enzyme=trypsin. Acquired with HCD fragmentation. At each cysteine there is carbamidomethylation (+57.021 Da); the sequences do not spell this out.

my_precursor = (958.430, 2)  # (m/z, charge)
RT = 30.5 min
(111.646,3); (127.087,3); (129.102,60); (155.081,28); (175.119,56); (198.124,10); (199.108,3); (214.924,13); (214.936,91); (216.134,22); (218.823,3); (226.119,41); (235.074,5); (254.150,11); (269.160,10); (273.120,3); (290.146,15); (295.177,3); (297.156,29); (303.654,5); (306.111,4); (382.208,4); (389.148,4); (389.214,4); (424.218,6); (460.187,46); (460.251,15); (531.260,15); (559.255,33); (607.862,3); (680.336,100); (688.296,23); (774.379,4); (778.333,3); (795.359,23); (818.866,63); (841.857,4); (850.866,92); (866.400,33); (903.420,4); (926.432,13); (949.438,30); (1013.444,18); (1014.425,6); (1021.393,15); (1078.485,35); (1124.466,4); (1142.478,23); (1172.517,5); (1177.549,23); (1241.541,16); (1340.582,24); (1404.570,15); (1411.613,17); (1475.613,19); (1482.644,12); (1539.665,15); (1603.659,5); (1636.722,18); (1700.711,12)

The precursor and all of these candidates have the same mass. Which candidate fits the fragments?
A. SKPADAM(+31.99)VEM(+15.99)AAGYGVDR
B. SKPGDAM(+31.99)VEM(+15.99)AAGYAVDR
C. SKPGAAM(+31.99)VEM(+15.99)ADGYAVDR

C, that is, SKPGAAM(+31.99)VEM(+15.99)ADGYAVDR.

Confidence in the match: 90%
Peaks accounted for: 680.336 [y(6)] | 850.866 [y(16)++] | 818.866 [y(16)-CH4SO++] | 175.119 [y(1)] | 460.187 [int PGAAM(+31.99)] | 226.119 [int PGA] | 1078.485 [y(10)-CH4SO] | 559.255 [int PGAAM(+31.99)V] | 866.400 [y(8)] | 949.438 [y(9)-CH4SO] | 297.156 [int PGAA] | 155.081 [int PG] | 1340.582 [y(12)-CH4SO] | 1177.549 [y(11)-CH4SO] | 795.359 [y(7)] | 1142.478 [y(10)] | 216.134 [b(2)] | 1475.613 [y(13)] | 1636.722 [y(16)-CH4SO] | 1013.444 [y(9)] | 1411.613 [y(13)-CH4SO] | 1241.541 [y(11)] | 1539.665 [y(15)-CH4SO] | 290.146 [y(2)] | 1404.570 [y(12)] | 460.251 [y(4)] | 926.432 [prec-CH4SO++] | 1700.711 [y(16)] | 1482.644 [y(14)-CH4SO] | 198.124 [b(2)-H2O] | 424.218 [b(5)-NH3] | 1603.659 [y(15)] | 1172.517 [b(12)-CH4SO] | 235.074 [int AM(+31.99)] | 389.214 [y(3)] | 306.111 [int AAM(+31.99)] | 774.379 [b(8)] | 1124.466 [y(10)-H2O] | 903.420 [b(9)] | 841.857 [y(16)-H2O++] | 295.177 [b(3)-H2O] | 778.333 [y(7)-NH3] | 127.087 [int PG-CO] | 273.120 [y(2)-NH3] | 199.108 [b(2)-NH3]